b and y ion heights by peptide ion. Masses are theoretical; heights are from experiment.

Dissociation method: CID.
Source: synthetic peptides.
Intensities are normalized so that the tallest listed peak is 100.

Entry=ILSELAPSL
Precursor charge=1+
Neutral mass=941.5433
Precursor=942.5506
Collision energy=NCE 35
314.207(1%) "b3"
316.187(7%) "y3"
387.224(9%) "y4"
443.250(5%) "b4"
500.308(2%) "y5"
556.334(5%) "b5"
627.371(100%) "b6"
629.350(1%) "y6"
716.383(3%) "y7"
724.424(4%) "b7"
811.456(8%) "b8"
//

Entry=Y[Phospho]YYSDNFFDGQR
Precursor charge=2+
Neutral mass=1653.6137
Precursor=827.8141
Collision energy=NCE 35
303.178(2%) "y2"
360.199(30%) "y3"
407.100(35%) "b2"
442.206(1%) "y7 2+"
475.226(45%) "y4"
543.236(3%) "y9 2+"
570.164(26%) "b3"
622.294(72%) "y5"
624.768(42%) "y10 2+"
657.196(11%) "b4"
706.299(10%) "y11 2+"
769.363(38%) "y6"
772.223(18%) "b5"
883.406(36%) "y7"
886.266(17%) "b6"
998.433(37%) "y8"
1033.334(41%) "b7"
1085.465(100%) "y9"
1180.402(23%) "b8"
1248.528(49%) "y10"
1295.429(21%) "b9"
1352.451(4%) "b10"
1480.509(11%) "b11"
//

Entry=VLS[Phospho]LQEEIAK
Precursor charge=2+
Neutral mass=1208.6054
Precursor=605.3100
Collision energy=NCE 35
213.160(3%) "b2"
218.150(2%) "y2"
331.234(2%) "y3"
359.193(2%) "y6 2+"
380.158(2%) "b3"
460.277(4%) "y4"
499.234(3%) "y8 2+"
555.776(100%) "y9 2+"
589.319(11%) "y5"
621.301(3%) "b5"
717.378(7%) "y6"
750.343(1%) "b6"
830.462(3%) "y7"
997.460(12%) "y8"
1063.507(2%) "b9"
//